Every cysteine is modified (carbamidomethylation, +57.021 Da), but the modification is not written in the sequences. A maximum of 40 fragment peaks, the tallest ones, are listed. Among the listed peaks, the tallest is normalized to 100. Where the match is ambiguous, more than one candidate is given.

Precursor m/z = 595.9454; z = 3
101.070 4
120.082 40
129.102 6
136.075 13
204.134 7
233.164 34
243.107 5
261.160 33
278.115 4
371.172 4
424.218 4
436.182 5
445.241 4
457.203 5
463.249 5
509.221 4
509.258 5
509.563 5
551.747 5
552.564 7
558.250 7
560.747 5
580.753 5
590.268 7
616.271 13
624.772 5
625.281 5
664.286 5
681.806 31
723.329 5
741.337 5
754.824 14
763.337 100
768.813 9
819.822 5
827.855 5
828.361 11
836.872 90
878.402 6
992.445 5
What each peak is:
| m/z | ion |
|---|---|
| 204.13 | y2 +GK |
| 463.25 | y5 +GTT |
| 741.34 | y7 +YD |
| 371.17 | y7++ |
| 878.40 | y8 +H |
| 992.45 | y9 +N |
| 560.75 | y10++ +Q |
| 624.77 | y11++ +Q |
| 681.81 | y12++ +N |
| 763.34 | y13++ +Y |
| 836.87 | y14++ +F |
| 558.25 | y14+++ |
| 261.16 | b2 +IF |
| 424.22 | b3 +Y |
| 129.10 | y1-H2O |
| 445.24 | y5-H2O |
| 723.33 | y7-H2O |
| 551.75 | y10-H2O++ |
| 616.27 | y11-NH3++ |
| 754.82 | y13-NH3++ |
| 827.86 | y14-H2O++ |
| 828.36 | y14-NH3++ |
| 233.16 | a2 |
| 590.27 | prec-NH3+++ |
| 243.11 | int. NQ |
| 278.12 | int. YN |
| 101.07 | Imm-Q |
| 120.08 | Imm-F |
| 136.08 | Imm-Y |
Putative IDs: {"IFYNQQNHYDGTTGK": "near certain"}
Precursor error: +1.4 ppm | Intensity explained: 89% | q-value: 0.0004 | Observed mass: 1784.814 Da

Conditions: Digestion protease: trypsin.